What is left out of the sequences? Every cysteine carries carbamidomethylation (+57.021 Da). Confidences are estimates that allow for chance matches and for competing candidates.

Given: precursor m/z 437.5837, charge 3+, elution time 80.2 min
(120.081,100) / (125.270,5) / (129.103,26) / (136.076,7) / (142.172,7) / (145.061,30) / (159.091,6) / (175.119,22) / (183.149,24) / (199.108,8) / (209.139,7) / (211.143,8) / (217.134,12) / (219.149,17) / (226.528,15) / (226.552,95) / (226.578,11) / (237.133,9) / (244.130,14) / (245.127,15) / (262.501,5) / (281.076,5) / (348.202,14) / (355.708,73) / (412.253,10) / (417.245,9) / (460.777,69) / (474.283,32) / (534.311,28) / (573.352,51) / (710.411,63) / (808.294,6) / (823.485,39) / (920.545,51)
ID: SGVFPLHVWLR
Reliability: confident, 99%
Modifications: none; Calculated mass: 1309.7295 Da; Matched intensity: 71%; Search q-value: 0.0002; Taxon: Fervidobacterium changbaicum; Order not fixed by the main ion series: S1-G2, W9-L10
Fragment annotation:
120.081: immonium F
145.061: b2+
159.091: immonium W
175.119: y1+
183.149: internal-PL-CO
209.139: internal-HV-CO
211.143: internal-PL
217.134: internal-FP-CO
237.133: internal-HV
244.130: b3+
245.127: internal-FP
348.202: internal-PLH
355.708: y5++
412.253: y6++
460.777: y7++
474.283: y3+
534.311: y8++
573.352: y4+
710.411: y5+
920.545: y7+

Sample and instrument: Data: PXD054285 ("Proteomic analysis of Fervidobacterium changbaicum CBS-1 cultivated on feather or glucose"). This one is from Fervidobacterium changbaicum. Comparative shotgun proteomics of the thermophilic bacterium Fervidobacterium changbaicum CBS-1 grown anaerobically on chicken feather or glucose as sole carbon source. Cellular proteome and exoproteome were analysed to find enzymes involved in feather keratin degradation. Recorded for this sample: strain: CBS-1; genome: CP026721. The proteins underwent trypsin digestion. Analysis was carried out on Orbitrap Exploris 480.